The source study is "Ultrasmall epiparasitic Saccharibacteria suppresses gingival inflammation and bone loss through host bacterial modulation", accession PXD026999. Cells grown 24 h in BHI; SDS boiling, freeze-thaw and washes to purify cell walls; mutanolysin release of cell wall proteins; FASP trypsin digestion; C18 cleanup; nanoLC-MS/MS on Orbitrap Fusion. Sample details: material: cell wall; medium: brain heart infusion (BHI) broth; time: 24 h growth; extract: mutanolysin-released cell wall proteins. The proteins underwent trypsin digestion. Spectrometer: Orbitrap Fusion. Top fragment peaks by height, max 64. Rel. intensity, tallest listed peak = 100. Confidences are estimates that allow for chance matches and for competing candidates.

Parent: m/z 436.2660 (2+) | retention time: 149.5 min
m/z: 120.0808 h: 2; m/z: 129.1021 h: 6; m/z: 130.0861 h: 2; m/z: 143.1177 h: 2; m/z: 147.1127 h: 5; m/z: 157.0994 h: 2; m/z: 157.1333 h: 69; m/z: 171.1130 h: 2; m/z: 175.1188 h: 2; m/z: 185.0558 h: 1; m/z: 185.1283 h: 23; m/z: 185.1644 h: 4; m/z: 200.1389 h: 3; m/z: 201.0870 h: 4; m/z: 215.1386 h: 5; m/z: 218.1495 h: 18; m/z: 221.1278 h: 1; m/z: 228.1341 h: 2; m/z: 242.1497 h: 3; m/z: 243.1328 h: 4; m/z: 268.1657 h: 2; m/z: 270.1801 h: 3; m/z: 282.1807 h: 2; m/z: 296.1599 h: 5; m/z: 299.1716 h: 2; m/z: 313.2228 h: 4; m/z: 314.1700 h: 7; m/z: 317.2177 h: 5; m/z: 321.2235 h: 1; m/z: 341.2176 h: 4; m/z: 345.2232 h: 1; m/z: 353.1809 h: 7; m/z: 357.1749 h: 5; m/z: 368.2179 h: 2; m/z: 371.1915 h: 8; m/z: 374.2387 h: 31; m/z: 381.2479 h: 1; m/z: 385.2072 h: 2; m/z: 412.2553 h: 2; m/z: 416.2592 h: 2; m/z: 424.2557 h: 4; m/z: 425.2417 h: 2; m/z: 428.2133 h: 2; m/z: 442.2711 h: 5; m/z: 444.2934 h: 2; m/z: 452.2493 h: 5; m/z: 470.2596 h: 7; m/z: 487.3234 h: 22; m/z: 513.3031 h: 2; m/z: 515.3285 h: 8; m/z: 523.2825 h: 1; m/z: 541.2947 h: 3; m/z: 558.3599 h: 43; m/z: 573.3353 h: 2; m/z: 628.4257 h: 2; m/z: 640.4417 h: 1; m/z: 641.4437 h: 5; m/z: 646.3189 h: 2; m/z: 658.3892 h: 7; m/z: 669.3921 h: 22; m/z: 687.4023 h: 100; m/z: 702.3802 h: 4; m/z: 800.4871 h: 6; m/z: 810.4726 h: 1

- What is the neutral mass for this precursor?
  870.517 Da, from (m/z − 1.00728) × 2.

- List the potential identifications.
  {"ALEAIGVAK": 0.99}

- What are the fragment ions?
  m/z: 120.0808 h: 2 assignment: ?; m/z: 129.1021 h: 6 assignment: y1-H2O; m/z: 130.0861 h: 2 assignment: y1-NH3; m/z: 143.1177 h: 2 assignment: int(IG-CO); m/z: 147.1127 h: 5 assignment: y1; m/z: 157.0994 h: 2 assignment: ?; m/z: 157.1333 h: 69 assignment: a2; m/z: 171.1130 h: 2 assignment: int(IG); m/z: 175.1188 h: 2 assignment: ?; m/z: 185.0558 h: 1 assignment: ?; m/z: 185.1283 h: 23 assignment: b2; m/z: 185.1644 h: 4 assignment: ?; m/z: 200.1389 h: 3 assignment: y2-H2O; m/z: 201.0870 h: 4 assignment: int(EA); m/z: 215.1386 h: 5 assignment: int(LE-CO); m/z: 218.1495 h: 18 assignment: y2; m/z: 221.1278 h: 1 assignment: ?; m/z: 228.1341 h: 2 assignment: int(GVA); m/z: 242.1497 h: 3 assignment: int(AIG); m/z: 243.1328 h: 4 assignment: int(LE); m/z: 268.1657 h: 2 assignment: ?; m/z: 270.1801 h: 3 assignment: int(IGV); m/z: 282.1807 h: 2 assignment: ?; m/z: 296.1599 h: 5 assignment: b3-H2O; m/z: 299.1716 h: 2 assignment: ?; m/z: 313.2228 h: 4 assignment: ?; m/z: 314.1700 h: 7 assignment: b3; m/z: 317.2177 h: 5 assignment: y3; m/z: 321.2235 h: 1 assignment: ?; m/z: 341.2176 h: 4 assignment: int(AIGV); m/z: 345.2232 h: 1 assignment: ?; m/z: 353.1809 h: 7 assignment: ?; m/z: 357.1749 h: 5 assignment: ?; m/z: 368.2179 h: 2 assignment: ?; m/z: 371.1915 h: 8 assignment: int(EAIG); m/z: 374.2387 h: 31 assignment: y4; m/z: 381.2479 h: 1 assignment: ?; m/z: 385.2072 h: 2 assignment: b4; m/z: 412.2553 h: 2 assignment: ?; m/z: 416.2592 h: 2 assignment: ?; m/z: 424.2557 h: 4 assignment: ?; m/z: 425.2417 h: 2 assignment: ?; m/z: 428.2133 h: 2 assignment: ?; m/z: 442.2711 h: 5 assignment: ?; m/z: 444.2934 h: 2 assignment: ?; m/z: 452.2493 h: 5 assignment: ?; m/z: 470.2596 h: 7 assignment: ?; m/z: 487.3234 h: 22 assignment: y5; m/z: 513.3031 h: 2 assignment: ?; m/z: 515.3285 h: 8 assignment: ?; m/z: 523.2825 h: 1 assignment: ?; m/z: 541.2947 h: 3 assignment: ?; m/z: 558.3599 h: 43 assignment: y6; m/z: 573.3353 h: 2 assignment: ?; m/z: 628.4257 h: 2 assignment: ?; m/z: 640.4417 h: 1 assignment: ?; m/z: 641.4437 h: 5 assignment: ?; m/z: 646.3189 h: 2 assignment: ?; m/z: 658.3892 h: 7 assignment: ?; m/z: 669.3921 h: 22 assignment: y7-H2O; m/z: 687.4023 h: 100 assignment: y7; m/z: 702.3802 h: 4 assignment: ?; m/z: 800.4871 h: 6 assignment: y8; m/z: 810.4726 h: 1 assignment: ?